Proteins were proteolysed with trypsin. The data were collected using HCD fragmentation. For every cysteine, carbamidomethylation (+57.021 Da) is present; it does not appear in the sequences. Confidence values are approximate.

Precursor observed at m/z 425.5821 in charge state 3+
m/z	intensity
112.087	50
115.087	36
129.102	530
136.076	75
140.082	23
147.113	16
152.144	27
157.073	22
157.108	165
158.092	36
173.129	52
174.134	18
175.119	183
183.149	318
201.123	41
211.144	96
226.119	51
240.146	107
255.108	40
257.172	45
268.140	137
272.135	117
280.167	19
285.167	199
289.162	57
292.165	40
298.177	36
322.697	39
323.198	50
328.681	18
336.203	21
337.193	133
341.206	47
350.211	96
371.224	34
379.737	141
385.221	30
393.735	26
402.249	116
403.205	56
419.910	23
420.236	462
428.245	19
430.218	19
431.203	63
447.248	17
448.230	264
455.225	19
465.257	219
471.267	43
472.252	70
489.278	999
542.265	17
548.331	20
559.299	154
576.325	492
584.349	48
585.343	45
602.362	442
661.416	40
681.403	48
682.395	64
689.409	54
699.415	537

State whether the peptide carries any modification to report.
Modifications to report: none.

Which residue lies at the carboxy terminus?
It is arginine (R).

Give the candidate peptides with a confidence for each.
RQYKPLSLNR
Reliability: 99%

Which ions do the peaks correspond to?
[(175.119, "y1+"), (289.162, "y2+"), (402.249, "y3+"), (489.278, "y4+"), (602.362, "y5+"), (699.415, "y6+"), (350.211, "y6++"), (285.167, "b2+"), (448.230, "b3+"), (576.325, "b4+"), (337.193, "b5++"), (393.735, "b6++"), (157.108, "y1-H2O+"), (158.092, "y1-NH3+"), (272.135, "y2-NH3+"), (385.221, "y3-NH3+"), (471.267, "y4-H2O+"), (472.252, "y4-NH3+"), (584.349, "y5-H2O+"), (681.403, "y6-H2O+"), (682.395, "y6-NH3+"), (341.206, "y6-H2O++"), (268.140, "b2-NH3+"), (430.218, "b3-H2O+"), (431.203, "b3-NH3+"), (559.299, "b4-NH3+"), (328.681, "b5-NH3++"), (428.245, "b7-H2O++"), (257.172, "a2+"), (420.236, "a3+"), (548.331, "a4+"), (419.910, "precursor-NH3+++"), (173.129, "LS-CO internal"), (183.149, "PL-CO internal"), (201.123, "LS internal"), (211.144, "PL internal"), (280.167, "PLS-H2O internal"), (292.165, "YK internal"), (298.177, "PLS internal"), (112.087, "immonium R-NH3"), (136.076, "immonium Y")]

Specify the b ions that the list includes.
b2, b3, b4, b5 and b6.

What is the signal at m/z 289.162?
The peak at m/z 289.162 is the ion y2+, which here means the last 2 residues (NR), charge 1+.

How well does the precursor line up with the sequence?
The theoretical value, m/z 425.5824, yields a relative error of -0.8 ppm.